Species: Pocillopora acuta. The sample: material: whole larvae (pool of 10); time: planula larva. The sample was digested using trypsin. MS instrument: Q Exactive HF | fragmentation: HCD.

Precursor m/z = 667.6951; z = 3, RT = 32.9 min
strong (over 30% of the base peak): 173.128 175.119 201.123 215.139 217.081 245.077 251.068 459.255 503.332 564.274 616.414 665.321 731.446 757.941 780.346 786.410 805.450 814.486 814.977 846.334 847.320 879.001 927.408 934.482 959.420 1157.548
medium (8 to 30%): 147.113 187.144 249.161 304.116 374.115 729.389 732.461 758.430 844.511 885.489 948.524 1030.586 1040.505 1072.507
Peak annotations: 175.119 -> y1 +R, 503.332 -> y4 +TVK, 616.414 -> y5 +I, 731.446 -> y6 +D, 844.511 -> y7 +I, 1030.586 -> y9 +GE, 757.941 -> y13^2, 814.486 -> y14^2 +I, 879.001 -> y15^2 +E, 245.077 -> b2 +DE, 374.115 -> b3 +E, 1157.548 -> b10, 217.081 -> a2
Proposed peptide: DEEINRLTGEIDITVKR, probability 99%
PTMs: none; Theoretical neutral mass: 2000.0538 Da; Intensity explained: 35%; Backbone bonds with an ion: 9 of 16; Source protein: Uncharacterized protein (pdam_00001018, A0A3M6T619); Residues: 781-797; Neutral mass: 2000.063 Da; Order taken from the database: D1-E2, N5-T8, G9-E10, T14-K16